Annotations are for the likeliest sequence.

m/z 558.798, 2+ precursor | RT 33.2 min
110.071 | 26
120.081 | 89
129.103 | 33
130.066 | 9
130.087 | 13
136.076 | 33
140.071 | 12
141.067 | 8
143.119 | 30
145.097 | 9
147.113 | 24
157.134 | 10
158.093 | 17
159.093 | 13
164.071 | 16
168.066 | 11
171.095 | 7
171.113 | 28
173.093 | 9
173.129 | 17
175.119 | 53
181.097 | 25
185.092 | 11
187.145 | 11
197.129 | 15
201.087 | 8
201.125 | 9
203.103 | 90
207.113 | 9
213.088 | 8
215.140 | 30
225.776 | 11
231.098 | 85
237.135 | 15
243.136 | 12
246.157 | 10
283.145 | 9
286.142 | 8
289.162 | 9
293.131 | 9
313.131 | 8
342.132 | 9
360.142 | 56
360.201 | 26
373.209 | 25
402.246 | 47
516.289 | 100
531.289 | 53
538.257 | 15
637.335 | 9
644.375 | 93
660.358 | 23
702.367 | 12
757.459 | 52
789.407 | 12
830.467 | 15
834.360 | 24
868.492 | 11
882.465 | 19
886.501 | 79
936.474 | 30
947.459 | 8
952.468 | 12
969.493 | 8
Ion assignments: 175.12 (y1 +R), 246.16 (y2 +A), 402.25 (y4 +GV), 531.29 (y5 +E), 644.38 (y6 +L), 757.46 (y7 +I), 886.50 (y8 +E), 231.10 (b2 +TE), 360.14 (b3 +E), 158.09 (y1-NH3), 868.49 (y8-H2O), 213.09 (b2-H2O), 342.13 (b3-H2O), 203.10 (a2), 143.12 (int(VA-CO)), 171.11 (int(VA)), 215.14 (int(EI-CO)), 243.14 (int(EI)), 286.14 (int(EGV))
Best candidate: TEEILEGVAR
Match confidence: 99%
Runners-up: -
Elemental formula: C47H81N13O18
Share of listed intensity explained: 48%
Bonds covered: 7 of 9
Order not fixed by the main ion series: T1-E2, G7-V8

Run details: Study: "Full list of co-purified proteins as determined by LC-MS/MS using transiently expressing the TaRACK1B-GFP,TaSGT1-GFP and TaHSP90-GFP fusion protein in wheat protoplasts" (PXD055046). The sample originates from Triticum aestivum. Experimental condition: material: protoplasts; genotype: transient expression of TaSGT1-GFP; treatment: bait TaSGT1-GFP; time: 16 h after transfection; extract: immunoprecipitation eluate. Digestion was done with trypsin. Fragmentation technique: HCD.